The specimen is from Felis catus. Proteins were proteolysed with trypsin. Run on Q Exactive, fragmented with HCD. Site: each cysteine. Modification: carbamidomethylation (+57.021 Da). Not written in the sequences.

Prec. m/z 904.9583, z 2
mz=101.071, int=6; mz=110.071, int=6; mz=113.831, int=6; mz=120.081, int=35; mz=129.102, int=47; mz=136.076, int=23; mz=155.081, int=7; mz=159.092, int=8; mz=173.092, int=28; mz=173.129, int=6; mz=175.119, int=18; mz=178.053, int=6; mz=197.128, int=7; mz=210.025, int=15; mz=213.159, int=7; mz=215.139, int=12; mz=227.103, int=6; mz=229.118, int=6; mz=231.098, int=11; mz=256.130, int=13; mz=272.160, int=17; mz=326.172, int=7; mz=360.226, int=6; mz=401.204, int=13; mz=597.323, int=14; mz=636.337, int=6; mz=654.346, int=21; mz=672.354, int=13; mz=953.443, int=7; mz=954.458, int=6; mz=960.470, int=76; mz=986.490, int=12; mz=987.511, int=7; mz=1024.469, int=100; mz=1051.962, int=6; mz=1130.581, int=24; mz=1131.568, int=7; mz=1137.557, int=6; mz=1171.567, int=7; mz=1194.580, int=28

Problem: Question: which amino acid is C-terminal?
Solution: R, that is, arginine.

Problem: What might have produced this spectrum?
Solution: TAVETLGIPCFLGGM[+15.9949]AR, probability 0.99

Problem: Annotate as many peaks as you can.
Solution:
y9: 1024.469
y9-CH4SO: 960.470
immonium F: 120.081
b2: 173.092
y11: 1194.580
y11-CH4SO: 1130.581
y1: 175.119
b3: 272.160
b6-H2O: 597.323
b7: 672.354
b4: 401.204
int TL: 215.139
int ET: 231.098
b2-H2O: 155.081
int TL-H2O: 197.128
b11-H2O: 1171.567
int VE: 229.118
y10: 1137.557

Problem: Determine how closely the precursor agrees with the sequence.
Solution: The theoretical value, m/z 904.9553, yields a relative error of +3.3 ppm.